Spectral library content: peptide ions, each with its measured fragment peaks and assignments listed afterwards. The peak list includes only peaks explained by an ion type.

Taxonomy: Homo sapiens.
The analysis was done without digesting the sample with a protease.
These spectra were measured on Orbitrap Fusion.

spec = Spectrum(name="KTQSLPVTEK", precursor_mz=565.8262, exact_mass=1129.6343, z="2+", peak_list={1130.646: (70, "precursor"), 1002.549: (81, "y9"), 984.538: (20, "b9"), 901.497: (34, "y8"), 884.477: (22, "y8-NH3"), 883.493: (11, "y8-H2O"), 855.493: (5, "b8"), 837.481: (7, "b8-H2O"), 773.443: (40, "y7"), 754.449: (16, "b7"), 686.407: (14, "y6"), 573.326: (100, "y5"), 558.325: (28, "b5"), 555.313: (11, "y5-H2O"), 540.316: (12, "b5-H2O"), 442.249: (6, "y8-H2O++"), 427.221: (8, "PVTE internal"), 377.203: (31, "y3"), 298.176: (7, "SLP internal"), 280.166: (8, "SLP-H2O internal"), 276.156: (9, "y2"), 258.145: (14, "y2-H2O"), 231.099: (11, "TE internal"), 230.114: (7, "TQ internal"), 212.139: (5, "b2-H2O"), 197.129: (5, "PV internal"), 147.113: (18, "y1"), 130.086: (10, "y1-NH3"), 129.102: (73, "y1-H2O"), 102.055: (7, "immonium E"), 101.107: (6, "a1")})
Chance of being right: 0.99